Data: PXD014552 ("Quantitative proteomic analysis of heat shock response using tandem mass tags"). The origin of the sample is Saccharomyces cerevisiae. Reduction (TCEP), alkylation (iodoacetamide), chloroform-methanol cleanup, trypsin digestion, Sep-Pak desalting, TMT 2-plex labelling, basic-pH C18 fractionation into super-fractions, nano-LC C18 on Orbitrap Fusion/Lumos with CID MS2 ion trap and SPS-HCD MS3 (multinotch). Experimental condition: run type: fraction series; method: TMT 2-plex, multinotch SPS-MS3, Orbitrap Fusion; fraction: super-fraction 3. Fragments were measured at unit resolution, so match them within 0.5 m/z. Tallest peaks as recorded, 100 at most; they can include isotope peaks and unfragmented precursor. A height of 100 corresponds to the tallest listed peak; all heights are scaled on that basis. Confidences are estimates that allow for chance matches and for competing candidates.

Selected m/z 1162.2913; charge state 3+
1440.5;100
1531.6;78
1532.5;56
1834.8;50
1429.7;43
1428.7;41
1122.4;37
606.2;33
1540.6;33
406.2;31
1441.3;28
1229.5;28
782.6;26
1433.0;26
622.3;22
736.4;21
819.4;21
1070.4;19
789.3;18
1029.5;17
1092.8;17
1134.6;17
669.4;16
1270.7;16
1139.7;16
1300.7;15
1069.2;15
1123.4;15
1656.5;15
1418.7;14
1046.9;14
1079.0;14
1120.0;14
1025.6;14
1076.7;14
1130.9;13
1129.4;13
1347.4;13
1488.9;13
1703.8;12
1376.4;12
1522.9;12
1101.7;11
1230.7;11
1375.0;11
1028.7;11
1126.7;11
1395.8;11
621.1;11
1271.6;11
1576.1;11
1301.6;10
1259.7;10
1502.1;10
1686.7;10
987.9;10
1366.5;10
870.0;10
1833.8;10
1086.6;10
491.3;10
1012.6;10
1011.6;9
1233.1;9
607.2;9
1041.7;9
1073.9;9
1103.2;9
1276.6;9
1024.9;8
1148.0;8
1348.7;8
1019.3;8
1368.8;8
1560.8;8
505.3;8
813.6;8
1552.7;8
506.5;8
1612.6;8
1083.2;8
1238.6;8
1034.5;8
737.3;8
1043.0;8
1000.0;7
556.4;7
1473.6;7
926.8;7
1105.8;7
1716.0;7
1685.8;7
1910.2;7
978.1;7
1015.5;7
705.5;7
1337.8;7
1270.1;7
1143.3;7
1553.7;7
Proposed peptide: (+229.16)-NVLLLGSGFVAQPVIDTLAANDDINVTVAC(+57.02)R
Confidence: high
Next best: none
Molecular formula: C150[13C]4H255N40[15N]O48S | Intensity explained: 38% | Backbone bonds with an ion: 16 of 30 | Observed mass: 3483.852 Da
Labelled peaks: 406.2 -> y3 +AC(+57.02)R, 505.3 -> y4 +V, 606.2 -> y5 +T, 705.5 -> y6 +V, 819.4 -> y7 +N, 1276.6 -> y11, 1347.4 -> y12 +A, 1418.7 -> y13 +A, 556.4 -> b3 +(+229.16)-NVL, 669.4 -> b4 +L, 782.6 -> b5 +L, 1229.5 -> b10, 1300.7 -> b11 +A, 1428.7 -> b12 +Q, 870.0 -> b15 2+ +PVI, 1034.5 -> b18 2+ +DTL, 1440.5 -> b26 2+, 1540.6 -> b28 2+ +TV, 1576.1 -> b29 2+ +A, 1531.6 -> y14 or b28-H2O 2+, 607.2 -> y5 isotope, 1230.7 -> b10 isotope, 1301.6 -> b11 isotope, 1429.7 -> b12 isotope